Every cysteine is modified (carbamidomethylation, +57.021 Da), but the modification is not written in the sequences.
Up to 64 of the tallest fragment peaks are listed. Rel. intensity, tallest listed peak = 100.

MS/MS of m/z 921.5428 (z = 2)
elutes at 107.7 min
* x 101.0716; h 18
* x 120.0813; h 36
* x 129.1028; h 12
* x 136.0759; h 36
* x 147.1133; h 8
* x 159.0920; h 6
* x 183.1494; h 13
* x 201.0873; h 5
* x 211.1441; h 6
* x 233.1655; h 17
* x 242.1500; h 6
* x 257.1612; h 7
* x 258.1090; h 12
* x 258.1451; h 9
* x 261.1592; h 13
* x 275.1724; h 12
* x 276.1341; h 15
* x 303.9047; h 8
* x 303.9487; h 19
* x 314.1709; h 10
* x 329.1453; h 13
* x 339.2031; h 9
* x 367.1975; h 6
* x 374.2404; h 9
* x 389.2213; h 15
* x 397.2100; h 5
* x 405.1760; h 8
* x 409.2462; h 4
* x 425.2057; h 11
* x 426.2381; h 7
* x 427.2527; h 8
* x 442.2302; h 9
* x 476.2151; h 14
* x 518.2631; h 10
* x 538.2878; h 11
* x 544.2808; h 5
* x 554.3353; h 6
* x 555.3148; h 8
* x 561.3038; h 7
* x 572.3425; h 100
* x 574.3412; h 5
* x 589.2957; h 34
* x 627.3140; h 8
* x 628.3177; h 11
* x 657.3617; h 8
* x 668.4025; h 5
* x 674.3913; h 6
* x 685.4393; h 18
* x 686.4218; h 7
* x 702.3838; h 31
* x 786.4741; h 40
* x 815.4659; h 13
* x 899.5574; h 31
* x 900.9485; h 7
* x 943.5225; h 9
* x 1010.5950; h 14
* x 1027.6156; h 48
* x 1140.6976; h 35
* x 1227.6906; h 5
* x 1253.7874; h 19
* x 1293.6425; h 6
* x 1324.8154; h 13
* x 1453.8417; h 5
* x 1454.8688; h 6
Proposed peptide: IFQEALIQITLPTVQK
Match probability: 99%
Modified residues: none; Molecular formula: C86H144N20O24; Bonds covered: 12 of 15; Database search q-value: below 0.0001; Precursor neutral mass: 1841.071 Da; Stretches of unproven order: I1-F2, T10-L11, P12-T13
Assignments: 101.0716 (immonium Q), 120.0813 (immonium F), 129.1028 (y1-H2O), 147.1133 (y1), 183.1494 (int(LP-CO)), 201.0873 (int(EA)), 211.1441 (int(LP)), 233.1655 (a2), 242.1500 (int(IQ)), 257.1612 (y2-H2O), 258.1090 (int(QE)), 258.1451 (y2-NH3), 261.1592 (b2), 275.1724 (y2), 276.1341 (int(FQ)), 314.1709 (int(EAL)), 329.1453 (int(QEA)), 374.2404 (y3), 389.2213 (b3), 405.1760 (int(FQE)), 426.2381 (int(PTVQ)), 427.2527 (int(EALI)), 442.2302 (int(QEAL)), 476.2151 (int(FQEA)), 518.2631 (b4), 554.3353 (y5-H2O), 555.3148 (y5-NH3), 561.3038 (a5), 572.3425 (y5), 589.2957 (b5), 668.4025 (y6-NH3), 674.3913 (a6), 702.3838 (b6), 786.4741 (y7), 815.4659 (b7), 899.5574 (y8), 943.5225 (b8), 1010.5950 (y9-NH3), 1027.6156 (y9), 1140.6976 (y10), 1253.7874 (y11), 1324.8154 (y12)

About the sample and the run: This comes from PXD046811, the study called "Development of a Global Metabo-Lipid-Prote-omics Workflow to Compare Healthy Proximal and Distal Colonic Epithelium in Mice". Species of origin: Mus musculus. Sample conditions: genotype: wild type; health: healthy. Cleaved with trypsin. The fragmentation method was HCD, and the measurements were made on Q Exactive HF-X.